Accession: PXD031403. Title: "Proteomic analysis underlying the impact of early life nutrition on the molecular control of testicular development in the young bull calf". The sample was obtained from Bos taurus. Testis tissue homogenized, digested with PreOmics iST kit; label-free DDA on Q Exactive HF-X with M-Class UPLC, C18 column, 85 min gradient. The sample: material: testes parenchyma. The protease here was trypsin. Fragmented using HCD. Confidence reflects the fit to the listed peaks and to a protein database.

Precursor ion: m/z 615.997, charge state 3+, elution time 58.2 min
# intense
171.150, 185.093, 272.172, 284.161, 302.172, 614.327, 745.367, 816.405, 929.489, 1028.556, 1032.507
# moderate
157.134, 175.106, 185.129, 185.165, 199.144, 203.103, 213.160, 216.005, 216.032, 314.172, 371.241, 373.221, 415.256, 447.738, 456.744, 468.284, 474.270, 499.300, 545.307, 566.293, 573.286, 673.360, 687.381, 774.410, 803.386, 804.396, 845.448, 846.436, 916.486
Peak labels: 157.134: a2, 185.129: b2, 272.172: y2, 373.221: y3, 474.270: y4, 545.307: y5, 687.381: y7, 774.410: y8, 845.448: y9, 916.486: y10
Peptide candidates:
  IATTAASAATAAASAAATTPR (probable)
Modifications: none; Cleavages seen: 9 of 20; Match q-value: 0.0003; Protein's organism: Bos taurus; Neutral mass: 1844.969 Da; Order not fixed by the main ion series: I1-A2, T3-A11, P20-R21
Likely interfering peptide: TTVLAMDQVPR [z=2] - 203.103: b2, 302.172: b3, 371.241: y3, 415.256: b4, 499.300: y4, 614.327: y5, 745.367: y6, 816.405: y7, 929.489: y8, 1028.556: y9